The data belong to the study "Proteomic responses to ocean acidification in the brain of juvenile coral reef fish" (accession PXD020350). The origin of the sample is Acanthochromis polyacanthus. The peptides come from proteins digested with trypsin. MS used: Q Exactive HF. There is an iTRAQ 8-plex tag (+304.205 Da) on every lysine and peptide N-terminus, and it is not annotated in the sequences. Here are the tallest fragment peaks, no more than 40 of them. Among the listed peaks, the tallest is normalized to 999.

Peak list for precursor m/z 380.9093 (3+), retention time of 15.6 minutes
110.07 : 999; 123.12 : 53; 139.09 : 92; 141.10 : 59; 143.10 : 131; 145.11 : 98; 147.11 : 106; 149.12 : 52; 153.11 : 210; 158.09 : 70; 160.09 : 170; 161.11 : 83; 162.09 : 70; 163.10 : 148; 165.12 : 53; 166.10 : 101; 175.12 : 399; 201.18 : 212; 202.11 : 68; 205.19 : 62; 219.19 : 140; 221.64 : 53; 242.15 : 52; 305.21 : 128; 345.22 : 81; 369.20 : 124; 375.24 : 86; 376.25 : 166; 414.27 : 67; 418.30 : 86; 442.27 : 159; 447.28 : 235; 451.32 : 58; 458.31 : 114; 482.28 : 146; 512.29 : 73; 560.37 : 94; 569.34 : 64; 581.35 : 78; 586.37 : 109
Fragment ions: 175.12 y1, 345.22 y3, 458.31 y4, 586.37 y5, 442.27 b1, 221.64 b1++, 158.09 y1-NH3, 569.34 y5-NH3, 414.27 a1, 375.24 prec-NH3+++, 242.15 int(LQ), 110.07 immonium H
Call: HLQLAVR - confident
PTMs: only the fixed ones
Molecular formula: C44[13C]7H89N16[15N]O12
Calculated monoisotopic mass: 1139.7082 Da
Mass error: -1.8 ppm
Residues whose order the peaks leave open: A5-V6